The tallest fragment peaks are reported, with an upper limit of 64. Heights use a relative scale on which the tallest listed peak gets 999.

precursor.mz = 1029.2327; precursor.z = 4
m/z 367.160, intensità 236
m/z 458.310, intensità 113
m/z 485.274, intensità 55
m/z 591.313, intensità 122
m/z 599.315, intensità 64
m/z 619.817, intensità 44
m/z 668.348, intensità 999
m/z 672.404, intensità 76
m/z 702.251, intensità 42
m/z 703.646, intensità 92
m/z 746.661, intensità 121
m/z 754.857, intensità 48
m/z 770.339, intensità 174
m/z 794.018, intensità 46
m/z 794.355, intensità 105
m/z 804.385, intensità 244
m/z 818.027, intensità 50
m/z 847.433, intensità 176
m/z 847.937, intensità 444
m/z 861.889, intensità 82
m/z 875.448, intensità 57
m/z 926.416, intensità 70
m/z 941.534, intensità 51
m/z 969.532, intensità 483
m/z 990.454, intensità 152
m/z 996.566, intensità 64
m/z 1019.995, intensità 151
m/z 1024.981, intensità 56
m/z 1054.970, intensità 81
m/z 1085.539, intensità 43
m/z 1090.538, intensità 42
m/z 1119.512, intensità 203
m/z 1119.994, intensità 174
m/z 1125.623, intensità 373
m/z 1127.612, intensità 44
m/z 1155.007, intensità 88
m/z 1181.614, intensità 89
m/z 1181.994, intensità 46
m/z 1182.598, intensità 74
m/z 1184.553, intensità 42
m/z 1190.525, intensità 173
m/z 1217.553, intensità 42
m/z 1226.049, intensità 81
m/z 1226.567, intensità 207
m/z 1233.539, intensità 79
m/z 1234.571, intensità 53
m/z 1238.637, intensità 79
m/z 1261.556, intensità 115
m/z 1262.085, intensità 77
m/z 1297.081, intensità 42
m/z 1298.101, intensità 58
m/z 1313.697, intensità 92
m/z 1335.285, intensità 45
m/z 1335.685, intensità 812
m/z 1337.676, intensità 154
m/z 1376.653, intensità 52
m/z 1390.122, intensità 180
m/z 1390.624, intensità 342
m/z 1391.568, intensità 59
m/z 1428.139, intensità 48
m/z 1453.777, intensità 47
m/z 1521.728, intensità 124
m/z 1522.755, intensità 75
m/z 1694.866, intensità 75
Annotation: y13++ at 668.348, y13 at 1335.685, y9 at 969.532, b25++ iso1 at 1390.624, b13++ at 804.385, internal-PGPD at 367.160, b9 at 1119.512, b25++ at 1390.122, b19+++ at 770.339, b20++ at 1190.525, b8 at 990.454, y15 at 1521.728, y11++ at 591.313, b18+++ at 746.661, b22++ at 1261.556, y4 at 458.310, b20+++ iso1 at 794.355, b17+++ at 703.646, y11 at 1181.614, b19++ at 1155.007, b14++ at 861.889, b17++ at 1054.970, b21++ at 1226.049, b10 at 1233.539, y12 at 1238.637, y6 at 672.404, b15++ at 926.416, b5 at 599.315, precursor-NH3++++ at 1024.981, y9++ at 485.274, b12++ at 754.857, b20+++ at 794.018, y12++ at 619.817, b23++ at 1297.081, b21-NH3++ at 1217.553
Candidate peptides: {"RVDIDEFDENKFVDEQEEAAAAAGEPGPDPAEVDGLLR": 0.99}
Mods: none
Formula: C176H269N47O67
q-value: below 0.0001
Order not shown by the fragments: R1-D5, E6-D8, K11-F12, Q16-E17, G24-E25, P28-D29, P30-E32, V33-D34, G35-R38

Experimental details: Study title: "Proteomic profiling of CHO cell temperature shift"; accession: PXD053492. The specimen is from Cricetulus griseus. Conditions of this sample: strain: CHO-K1 (monoclonal antibody producing); material: cells; medium: SFM-II; treatment: 37 °C (no shift). Digestion: trypsin. Precursors were fragmented using HCD; instrument: Orbitrap Eclipse.